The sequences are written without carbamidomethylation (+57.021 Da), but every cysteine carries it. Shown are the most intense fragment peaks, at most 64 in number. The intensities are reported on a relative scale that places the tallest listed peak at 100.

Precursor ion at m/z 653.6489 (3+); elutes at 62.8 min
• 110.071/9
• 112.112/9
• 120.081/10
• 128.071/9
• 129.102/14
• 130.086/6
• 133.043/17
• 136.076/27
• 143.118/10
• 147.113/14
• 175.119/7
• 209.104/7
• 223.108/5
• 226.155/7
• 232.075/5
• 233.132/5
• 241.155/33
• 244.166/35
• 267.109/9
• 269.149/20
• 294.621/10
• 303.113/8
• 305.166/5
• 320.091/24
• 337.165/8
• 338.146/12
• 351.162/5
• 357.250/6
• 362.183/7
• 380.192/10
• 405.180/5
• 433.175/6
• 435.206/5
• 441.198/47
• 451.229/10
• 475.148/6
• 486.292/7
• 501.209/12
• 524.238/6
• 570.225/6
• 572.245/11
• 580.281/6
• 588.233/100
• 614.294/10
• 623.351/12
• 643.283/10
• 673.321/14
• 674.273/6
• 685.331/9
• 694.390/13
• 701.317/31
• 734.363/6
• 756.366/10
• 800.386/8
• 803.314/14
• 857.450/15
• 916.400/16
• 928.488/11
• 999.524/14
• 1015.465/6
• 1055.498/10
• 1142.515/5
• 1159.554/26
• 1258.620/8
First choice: [+42.0106]-IEGDMIVCAAYAHELPK [secure, 99%]
PTMs: acetylation on the N-terminus
Calculated mass: 1957.9278 Da
Precursor error: -1.5 ppm
Protein: Large ribosomal subunit protein uL18 (RPL5, P46777)
Protein's organism: Homo sapiens
Measured neutral mass: 1957.925 Da
Stretches of unproven order: I1-M5
Peak identities: 147.11 y1, 244.17 y2, 357.25 y3, 486.29 y4, 623.35 y5, 694.39 y6, 857.45 y7, 928.49 y8, 999.52 y9, 1159.55 y10, 580.28 y10++, 1258.62 y11, 588.23 b5, 701.32 b6, 800.39 b7, 129.10 y1-H2O, 130.09 y1-NH3, 226.16 y2-H2O, 570.23 b5-H2O, 673.32 a6, 209.10 int. AH, 232.08 int. CA, 267.11 int. HE, 303.11 int. CAA, 338.15 int. AHE, 362.18 int. HEL-H2O, 380.19 int. HEL, 451.23 int. AHEL, 501.21 int. YAHE, 110.07 imm H, 133.04 imm C(cam), 136.08 imm Y

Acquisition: This sample is of Homo sapiens origin. Sample conditions: clinical group: histologically normal; time: adult; material: B cells; extract: SDS-PAGE gel protein fractionation; method: gel fractionation, LTQ Orbitrap Elite; fraction: 17. Protein cleavage by trypsin. The fragments were produced by HCD.